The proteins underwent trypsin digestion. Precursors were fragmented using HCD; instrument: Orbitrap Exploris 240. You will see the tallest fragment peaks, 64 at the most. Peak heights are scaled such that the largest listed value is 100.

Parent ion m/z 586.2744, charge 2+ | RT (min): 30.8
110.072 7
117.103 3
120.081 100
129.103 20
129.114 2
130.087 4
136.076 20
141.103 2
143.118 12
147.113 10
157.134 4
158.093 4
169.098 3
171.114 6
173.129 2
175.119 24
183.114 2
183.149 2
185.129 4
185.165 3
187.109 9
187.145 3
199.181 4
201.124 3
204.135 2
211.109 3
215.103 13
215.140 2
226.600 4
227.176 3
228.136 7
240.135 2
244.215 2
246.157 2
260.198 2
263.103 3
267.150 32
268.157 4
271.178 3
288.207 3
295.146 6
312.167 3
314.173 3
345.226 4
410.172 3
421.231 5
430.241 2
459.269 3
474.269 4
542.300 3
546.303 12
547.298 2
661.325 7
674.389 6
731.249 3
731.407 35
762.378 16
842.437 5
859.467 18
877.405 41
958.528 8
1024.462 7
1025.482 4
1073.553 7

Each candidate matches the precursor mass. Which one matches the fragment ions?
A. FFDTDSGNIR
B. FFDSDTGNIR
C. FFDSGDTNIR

A, peptide FFDTDSGNIR.

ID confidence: 99%
Explained peaks:
y1	175.119
y2	288.207
y4	459.269
y5	546.303
y6	661.325
y7	762.378
y8	877.405
y9	1024.462
b2	295.146
b3	410.172
y1-17	158.093
y2-17	271.178
a2	267.150
internal NI	228.136
internal FD	263.103
immonium F	120.081
immonium R	129.114
Another precursor seems to contribute: VDVQGSIEAVR/2 at m/z 586.82, with b2 215.103, b3 314.173, y3 345.226, y4 474.269, y6 674.389, y7 731.407, y8 859.467